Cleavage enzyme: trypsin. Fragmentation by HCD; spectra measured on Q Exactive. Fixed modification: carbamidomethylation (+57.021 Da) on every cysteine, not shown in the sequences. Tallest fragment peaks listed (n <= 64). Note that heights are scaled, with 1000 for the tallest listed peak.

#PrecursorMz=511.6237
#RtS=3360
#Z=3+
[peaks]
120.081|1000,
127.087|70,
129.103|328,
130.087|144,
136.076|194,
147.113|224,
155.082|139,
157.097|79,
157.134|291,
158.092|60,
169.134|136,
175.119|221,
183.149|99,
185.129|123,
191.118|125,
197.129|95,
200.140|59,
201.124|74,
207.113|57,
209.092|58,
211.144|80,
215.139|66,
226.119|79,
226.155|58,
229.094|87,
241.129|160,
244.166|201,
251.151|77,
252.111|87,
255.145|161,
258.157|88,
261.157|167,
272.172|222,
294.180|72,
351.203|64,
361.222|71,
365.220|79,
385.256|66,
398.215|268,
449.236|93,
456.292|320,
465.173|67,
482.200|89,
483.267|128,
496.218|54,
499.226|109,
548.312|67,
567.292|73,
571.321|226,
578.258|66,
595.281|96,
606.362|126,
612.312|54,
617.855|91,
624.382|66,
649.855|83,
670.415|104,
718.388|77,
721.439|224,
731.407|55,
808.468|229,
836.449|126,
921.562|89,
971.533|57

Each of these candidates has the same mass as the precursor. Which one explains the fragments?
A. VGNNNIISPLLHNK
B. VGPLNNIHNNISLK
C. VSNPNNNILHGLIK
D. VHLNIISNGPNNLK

VGNNNIISPLLHNK, labeled A.

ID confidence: 99%
Peak annotations: 129.103 = a2 | 398.215 = y3 | 808.468 = y7 | 147.113 = y1 | 721.439 = y6 | 261.157 = y2 | 130.087 = y1-NH3 | 499.226 = b5 | 595.281 = b6-NH3 | 482.200 = b5-NH3 | 157.097 = b2 | 361.222 = y6(2+) | 624.382 = y5 | 612.312 = b6